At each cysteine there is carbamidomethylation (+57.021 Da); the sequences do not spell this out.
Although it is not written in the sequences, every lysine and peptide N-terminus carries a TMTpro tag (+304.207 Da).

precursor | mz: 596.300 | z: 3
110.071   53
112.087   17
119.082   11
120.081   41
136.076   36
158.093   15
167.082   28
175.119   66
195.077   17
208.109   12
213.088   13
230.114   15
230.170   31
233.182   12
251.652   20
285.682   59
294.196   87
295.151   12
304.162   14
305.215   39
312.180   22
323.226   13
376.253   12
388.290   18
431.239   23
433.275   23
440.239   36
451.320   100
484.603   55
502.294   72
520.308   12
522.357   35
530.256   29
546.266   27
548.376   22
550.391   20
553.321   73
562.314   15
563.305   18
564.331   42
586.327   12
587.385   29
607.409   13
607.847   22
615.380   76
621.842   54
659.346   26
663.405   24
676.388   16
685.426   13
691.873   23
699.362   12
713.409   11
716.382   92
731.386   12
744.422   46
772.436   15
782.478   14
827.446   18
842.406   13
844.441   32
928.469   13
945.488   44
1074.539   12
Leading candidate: QS(ph)LETQYLQHR
How sure: confident, 99%
Alternatives: none
Modified residues: phosphorylation on S2; Elemental formula: C68[13C]7H121N20[15N]2O26P; Calculated monoisotopic mass: 1785.8736 Da; Cleavages seen: 9 of 10; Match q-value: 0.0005; Organism: Homo sapiens; Neutral mass: 1785.878 Da
Peak annotations:
110.071   53 (imm(H))
112.087   17 (imm(R-NH3))
119.082   11 (?)
120.081   41 (?)
136.076   36 (imm(Y))
158.093   15 (y(1)-NH3)
167.082   28 (?)
175.119   66 (y(1))
195.077   17 (?)
208.109   12 (?)
213.088   13 (?)
230.114   15 (?)
230.170   31 (?)
233.182   12 (?)
251.652   20 (?)
285.682   59 (?)
294.196   87 (?)
295.151   12 (y(2)-NH3)
304.162   14 (?)
305.215   39 (tag ion)
312.180   22 (y(2))
323.226   13 (?)
376.253   12 (?)
388.290   18 (?)
431.239   23 (?)
433.275   23 (b(1))
440.239   36 (y(3))
451.320   100 (?)
484.603   55 (?)
502.294   72 (b(2)-H3PO4)
520.308   12 (?)
522.357   35 (?)
530.256   29 (?)
546.266   27 (?)
548.376   22 (?)
550.391   20 (?)
553.321   73 (y(4))
562.314   15 (?)
563.305   18 (?)
564.331   42 (?)
586.327   12 (?)
587.385   29 (?)
607.409   13 (?)
607.847   22 (?)
615.380   76 (b(3)-H3PO4)
621.842   54 (?)
659.346   26 (?)
663.405   24 (?)
676.388   16 (?)
685.426   13 (?)
691.873   23 (?)
699.362   12 (y(5)-NH3)
713.409   11 (?)
716.382   92 (y(5))
731.386   12 (?)
744.422   46 (b(4)-H3PO4)
772.436   15 (?)
782.478   14 (?)
827.446   18 (?)
842.406   13 (b(4))
844.441   32 (y(6))
928.469   13 (y(7)-NH3)
945.488   44 (y(7))
1074.539   12 (y(8))

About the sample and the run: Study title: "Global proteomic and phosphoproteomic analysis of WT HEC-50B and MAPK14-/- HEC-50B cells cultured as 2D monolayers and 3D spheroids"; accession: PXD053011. The sample was taken from Homo sapiens. Sample details: strain: HEC-50B; material: cells; time: 12 days culture; extract: phosphopeptides (Fe-NTA enrichment); mixed conditions: wild type and MAPK14 knockout, 2D monolayer and 3D spheroid; fraction: 3. The digest was prepared with trypsin. Fragmentation: HCD; instrument: Orbitrap Exploris 480.